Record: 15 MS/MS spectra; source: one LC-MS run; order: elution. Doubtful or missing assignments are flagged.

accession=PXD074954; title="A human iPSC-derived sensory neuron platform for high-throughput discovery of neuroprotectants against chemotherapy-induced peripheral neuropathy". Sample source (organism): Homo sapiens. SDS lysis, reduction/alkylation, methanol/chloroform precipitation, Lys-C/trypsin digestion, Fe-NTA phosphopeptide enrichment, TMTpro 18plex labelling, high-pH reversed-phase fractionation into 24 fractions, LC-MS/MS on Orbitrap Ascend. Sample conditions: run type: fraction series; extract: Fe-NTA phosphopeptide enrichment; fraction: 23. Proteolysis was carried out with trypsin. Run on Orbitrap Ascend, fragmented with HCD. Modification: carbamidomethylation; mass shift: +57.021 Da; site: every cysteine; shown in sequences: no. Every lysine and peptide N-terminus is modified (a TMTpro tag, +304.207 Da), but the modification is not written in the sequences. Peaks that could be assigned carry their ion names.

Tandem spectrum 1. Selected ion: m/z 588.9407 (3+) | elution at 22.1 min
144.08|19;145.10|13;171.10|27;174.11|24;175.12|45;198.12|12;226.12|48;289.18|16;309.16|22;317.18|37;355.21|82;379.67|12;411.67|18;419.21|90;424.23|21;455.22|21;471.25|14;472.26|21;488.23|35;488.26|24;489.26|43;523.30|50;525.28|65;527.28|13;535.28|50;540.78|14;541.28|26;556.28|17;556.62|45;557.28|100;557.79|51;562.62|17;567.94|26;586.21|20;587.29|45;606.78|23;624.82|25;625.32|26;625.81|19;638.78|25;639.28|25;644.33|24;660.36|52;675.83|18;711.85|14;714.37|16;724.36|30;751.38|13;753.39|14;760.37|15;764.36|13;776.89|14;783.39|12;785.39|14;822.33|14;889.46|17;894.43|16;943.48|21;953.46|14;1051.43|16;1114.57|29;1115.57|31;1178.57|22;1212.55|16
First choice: not identified

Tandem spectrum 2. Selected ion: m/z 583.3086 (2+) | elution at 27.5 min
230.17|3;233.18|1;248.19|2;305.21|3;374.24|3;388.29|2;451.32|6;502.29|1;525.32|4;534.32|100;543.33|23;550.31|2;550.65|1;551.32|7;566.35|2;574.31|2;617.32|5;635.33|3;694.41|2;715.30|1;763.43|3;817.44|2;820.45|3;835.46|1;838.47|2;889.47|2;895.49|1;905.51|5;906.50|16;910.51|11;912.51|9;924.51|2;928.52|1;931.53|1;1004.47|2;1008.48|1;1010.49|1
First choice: unidentified

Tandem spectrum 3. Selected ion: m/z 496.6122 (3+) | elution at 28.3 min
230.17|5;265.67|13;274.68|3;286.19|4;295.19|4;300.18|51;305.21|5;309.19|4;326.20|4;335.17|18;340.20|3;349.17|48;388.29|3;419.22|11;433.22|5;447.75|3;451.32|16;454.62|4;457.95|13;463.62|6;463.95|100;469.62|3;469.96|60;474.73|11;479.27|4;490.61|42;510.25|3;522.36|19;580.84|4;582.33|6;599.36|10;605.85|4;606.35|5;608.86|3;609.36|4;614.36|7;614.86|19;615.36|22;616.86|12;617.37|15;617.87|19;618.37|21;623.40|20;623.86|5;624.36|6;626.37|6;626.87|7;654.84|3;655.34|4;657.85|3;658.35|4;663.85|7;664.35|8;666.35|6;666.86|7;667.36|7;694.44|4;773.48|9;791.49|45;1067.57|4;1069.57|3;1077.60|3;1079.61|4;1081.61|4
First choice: unidentified

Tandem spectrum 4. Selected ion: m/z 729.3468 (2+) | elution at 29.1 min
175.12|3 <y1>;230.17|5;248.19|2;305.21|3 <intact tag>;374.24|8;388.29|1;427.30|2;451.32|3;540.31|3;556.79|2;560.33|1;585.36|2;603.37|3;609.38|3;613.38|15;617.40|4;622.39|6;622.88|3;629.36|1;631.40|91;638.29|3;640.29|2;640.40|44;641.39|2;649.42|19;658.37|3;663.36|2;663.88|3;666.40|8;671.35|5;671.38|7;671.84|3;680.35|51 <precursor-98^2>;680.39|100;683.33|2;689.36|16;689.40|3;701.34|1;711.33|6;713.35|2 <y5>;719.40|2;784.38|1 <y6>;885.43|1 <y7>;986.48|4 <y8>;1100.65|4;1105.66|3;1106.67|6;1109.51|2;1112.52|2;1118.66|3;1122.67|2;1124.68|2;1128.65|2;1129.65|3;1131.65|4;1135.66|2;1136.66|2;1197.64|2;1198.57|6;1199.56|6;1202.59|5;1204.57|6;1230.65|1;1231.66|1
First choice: S[+79.9663]TTAHSWQR - probable

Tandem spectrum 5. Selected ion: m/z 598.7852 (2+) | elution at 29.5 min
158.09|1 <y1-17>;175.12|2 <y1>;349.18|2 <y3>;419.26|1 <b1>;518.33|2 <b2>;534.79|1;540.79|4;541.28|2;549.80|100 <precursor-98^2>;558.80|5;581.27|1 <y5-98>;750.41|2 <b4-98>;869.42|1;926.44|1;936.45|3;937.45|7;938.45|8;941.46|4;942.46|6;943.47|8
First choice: NVYS[+79.9663]SSR - probable

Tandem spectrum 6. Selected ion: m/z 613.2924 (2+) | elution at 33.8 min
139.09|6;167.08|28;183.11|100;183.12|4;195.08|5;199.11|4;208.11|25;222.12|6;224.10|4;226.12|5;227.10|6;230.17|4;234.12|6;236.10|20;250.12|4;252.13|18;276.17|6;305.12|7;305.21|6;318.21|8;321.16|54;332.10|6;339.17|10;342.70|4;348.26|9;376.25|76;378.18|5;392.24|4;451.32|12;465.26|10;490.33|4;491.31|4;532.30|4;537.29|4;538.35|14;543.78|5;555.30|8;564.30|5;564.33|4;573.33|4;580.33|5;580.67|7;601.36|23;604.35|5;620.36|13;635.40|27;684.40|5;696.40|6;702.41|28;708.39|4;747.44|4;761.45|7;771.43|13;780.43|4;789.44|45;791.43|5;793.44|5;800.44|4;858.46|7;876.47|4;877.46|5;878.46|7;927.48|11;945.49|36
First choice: unassigned

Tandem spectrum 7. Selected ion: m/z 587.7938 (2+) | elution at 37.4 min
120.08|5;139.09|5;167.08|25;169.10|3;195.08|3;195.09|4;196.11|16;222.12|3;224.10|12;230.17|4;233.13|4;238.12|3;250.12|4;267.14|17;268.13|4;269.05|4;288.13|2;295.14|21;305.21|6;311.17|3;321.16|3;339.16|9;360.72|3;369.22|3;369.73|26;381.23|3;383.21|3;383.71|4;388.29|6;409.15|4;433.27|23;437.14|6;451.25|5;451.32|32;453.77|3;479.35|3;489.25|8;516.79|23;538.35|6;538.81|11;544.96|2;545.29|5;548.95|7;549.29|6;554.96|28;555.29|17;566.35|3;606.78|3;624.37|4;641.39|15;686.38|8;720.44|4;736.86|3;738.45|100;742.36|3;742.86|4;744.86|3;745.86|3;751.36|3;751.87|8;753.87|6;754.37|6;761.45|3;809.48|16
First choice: no peptide assigned

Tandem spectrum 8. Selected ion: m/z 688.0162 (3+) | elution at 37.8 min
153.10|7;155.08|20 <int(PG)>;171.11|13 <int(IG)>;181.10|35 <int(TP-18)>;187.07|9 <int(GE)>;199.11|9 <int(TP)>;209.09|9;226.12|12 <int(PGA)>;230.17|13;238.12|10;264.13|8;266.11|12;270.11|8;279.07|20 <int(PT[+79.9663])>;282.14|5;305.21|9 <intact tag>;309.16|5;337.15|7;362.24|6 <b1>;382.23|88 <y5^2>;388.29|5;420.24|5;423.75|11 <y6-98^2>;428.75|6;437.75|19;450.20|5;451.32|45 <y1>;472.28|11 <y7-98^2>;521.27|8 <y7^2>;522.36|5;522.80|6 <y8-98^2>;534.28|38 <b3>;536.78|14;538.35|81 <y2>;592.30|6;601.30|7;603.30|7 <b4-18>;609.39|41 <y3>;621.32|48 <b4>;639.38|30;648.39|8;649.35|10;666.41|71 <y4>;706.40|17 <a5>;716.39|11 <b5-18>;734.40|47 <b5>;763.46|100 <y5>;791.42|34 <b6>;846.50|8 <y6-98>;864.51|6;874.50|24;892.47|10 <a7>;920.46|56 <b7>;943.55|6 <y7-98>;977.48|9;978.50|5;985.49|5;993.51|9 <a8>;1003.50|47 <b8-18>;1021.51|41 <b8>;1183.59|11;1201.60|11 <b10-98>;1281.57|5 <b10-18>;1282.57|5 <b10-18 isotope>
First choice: GGDSIGETPT[+79.9663]PGASK - confident

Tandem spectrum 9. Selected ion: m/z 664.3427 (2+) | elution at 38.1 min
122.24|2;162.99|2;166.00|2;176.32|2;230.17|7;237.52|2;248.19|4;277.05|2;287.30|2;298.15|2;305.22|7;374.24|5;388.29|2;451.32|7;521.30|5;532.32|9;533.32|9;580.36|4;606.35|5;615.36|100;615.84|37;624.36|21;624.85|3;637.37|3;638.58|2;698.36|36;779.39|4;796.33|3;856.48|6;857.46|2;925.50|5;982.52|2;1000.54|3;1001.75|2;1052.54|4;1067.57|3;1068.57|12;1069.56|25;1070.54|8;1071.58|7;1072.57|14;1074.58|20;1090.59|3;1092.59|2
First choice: no confident match

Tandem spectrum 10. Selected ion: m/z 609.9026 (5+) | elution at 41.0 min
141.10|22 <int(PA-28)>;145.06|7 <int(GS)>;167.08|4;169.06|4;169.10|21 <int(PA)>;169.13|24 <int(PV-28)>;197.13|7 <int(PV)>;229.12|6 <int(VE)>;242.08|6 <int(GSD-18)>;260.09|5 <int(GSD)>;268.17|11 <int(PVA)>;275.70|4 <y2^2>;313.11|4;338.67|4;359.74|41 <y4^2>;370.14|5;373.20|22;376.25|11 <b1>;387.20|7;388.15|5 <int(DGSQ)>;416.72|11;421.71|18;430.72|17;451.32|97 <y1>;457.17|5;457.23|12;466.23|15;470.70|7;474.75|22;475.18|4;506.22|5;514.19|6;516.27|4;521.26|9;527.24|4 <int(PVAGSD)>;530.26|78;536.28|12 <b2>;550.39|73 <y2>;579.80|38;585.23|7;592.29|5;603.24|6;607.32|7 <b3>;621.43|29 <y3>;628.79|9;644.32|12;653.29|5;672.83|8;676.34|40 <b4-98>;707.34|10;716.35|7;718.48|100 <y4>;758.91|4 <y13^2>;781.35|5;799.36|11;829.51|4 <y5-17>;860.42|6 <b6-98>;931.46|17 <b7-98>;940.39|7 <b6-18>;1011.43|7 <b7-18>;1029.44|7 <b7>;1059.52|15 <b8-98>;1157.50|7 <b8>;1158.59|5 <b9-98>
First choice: ACAS[+79.9663]PSAQVEGSPVAGSDGSQPAVK - confident

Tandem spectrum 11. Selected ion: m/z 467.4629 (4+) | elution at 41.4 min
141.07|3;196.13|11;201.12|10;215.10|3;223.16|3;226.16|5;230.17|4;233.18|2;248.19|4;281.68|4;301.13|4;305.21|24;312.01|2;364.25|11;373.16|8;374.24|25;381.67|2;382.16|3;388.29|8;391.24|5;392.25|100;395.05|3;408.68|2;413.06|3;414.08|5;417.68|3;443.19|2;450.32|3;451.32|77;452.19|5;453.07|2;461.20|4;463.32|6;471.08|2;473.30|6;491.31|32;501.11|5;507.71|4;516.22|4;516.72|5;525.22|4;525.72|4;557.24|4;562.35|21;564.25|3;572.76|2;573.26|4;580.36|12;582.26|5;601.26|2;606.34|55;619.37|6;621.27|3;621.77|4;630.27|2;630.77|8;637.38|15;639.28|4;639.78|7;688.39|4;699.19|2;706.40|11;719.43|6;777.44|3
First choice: none found

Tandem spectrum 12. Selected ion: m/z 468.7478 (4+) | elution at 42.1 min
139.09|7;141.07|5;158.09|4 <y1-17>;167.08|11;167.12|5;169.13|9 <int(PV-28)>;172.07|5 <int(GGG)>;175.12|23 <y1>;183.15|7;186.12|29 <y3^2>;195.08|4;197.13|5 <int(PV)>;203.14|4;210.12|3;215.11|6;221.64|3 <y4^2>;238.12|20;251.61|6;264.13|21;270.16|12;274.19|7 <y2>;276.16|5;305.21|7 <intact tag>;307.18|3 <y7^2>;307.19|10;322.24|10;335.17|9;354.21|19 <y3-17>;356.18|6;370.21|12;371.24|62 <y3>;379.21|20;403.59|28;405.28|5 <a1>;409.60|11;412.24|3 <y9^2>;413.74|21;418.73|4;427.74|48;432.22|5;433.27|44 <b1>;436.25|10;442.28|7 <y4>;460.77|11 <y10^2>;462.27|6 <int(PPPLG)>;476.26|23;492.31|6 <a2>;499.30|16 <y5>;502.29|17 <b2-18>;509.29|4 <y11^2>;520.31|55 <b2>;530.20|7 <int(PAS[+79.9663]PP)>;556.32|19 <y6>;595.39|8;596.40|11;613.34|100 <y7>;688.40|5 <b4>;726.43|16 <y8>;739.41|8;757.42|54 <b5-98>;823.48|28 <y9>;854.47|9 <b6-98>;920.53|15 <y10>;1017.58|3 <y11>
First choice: QSPAS[+79.9663]PPPLGGGAPVR - confident

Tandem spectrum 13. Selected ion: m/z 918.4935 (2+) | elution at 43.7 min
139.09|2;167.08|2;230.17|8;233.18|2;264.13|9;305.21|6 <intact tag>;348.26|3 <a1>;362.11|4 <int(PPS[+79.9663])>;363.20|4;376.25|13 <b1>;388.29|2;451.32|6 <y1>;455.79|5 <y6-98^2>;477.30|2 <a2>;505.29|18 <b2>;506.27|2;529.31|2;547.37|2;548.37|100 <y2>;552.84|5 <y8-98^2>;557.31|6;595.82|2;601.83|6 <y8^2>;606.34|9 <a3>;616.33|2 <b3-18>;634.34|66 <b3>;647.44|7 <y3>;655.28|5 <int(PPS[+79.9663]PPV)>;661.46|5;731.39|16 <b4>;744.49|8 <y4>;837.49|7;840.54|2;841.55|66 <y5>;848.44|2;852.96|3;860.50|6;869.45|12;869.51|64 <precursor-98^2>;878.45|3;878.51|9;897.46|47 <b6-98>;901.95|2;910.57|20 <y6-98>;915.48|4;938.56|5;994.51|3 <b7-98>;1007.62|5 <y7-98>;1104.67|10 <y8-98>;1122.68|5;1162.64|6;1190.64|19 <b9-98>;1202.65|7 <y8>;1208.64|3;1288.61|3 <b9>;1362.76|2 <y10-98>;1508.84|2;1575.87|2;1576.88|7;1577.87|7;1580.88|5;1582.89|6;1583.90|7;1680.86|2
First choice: AEEPPS[+79.9663]PPVPK - confident

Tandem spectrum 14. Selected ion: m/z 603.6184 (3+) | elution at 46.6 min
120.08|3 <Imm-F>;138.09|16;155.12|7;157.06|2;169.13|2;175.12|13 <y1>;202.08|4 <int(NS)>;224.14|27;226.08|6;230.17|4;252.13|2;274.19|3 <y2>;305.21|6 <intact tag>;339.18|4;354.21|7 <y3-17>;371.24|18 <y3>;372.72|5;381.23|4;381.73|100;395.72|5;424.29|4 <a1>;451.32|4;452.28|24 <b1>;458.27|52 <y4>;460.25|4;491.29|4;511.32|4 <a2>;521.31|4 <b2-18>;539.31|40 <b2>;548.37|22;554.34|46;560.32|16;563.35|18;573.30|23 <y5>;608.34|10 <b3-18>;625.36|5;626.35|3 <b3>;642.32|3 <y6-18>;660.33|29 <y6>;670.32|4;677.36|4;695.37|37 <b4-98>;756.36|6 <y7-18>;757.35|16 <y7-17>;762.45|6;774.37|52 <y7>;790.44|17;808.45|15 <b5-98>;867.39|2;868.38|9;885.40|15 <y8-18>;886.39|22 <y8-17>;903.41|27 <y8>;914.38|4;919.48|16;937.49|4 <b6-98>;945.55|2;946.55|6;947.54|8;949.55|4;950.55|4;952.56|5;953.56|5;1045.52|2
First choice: FSSS[+79.9663]IENSDSPVR - probable; else FSS[+79.9663]SIENSDSPVR - unlikely

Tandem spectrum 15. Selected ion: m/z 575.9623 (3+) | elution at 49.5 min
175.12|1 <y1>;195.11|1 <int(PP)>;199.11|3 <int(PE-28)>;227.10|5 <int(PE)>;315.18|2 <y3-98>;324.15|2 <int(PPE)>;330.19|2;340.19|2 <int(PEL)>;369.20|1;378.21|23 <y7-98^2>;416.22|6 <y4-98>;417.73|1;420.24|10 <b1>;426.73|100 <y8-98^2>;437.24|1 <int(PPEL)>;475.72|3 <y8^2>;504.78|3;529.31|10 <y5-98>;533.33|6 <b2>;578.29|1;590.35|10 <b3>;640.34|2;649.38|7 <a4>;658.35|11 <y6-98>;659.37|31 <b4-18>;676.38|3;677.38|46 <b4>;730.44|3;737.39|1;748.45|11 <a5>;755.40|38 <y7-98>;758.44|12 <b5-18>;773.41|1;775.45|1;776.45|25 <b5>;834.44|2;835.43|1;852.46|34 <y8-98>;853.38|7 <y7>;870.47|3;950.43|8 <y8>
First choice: DLGSVPPELTAS[+79.9663]R - likely; else DLGSVPPELT[+79.9663]ASR - unlikely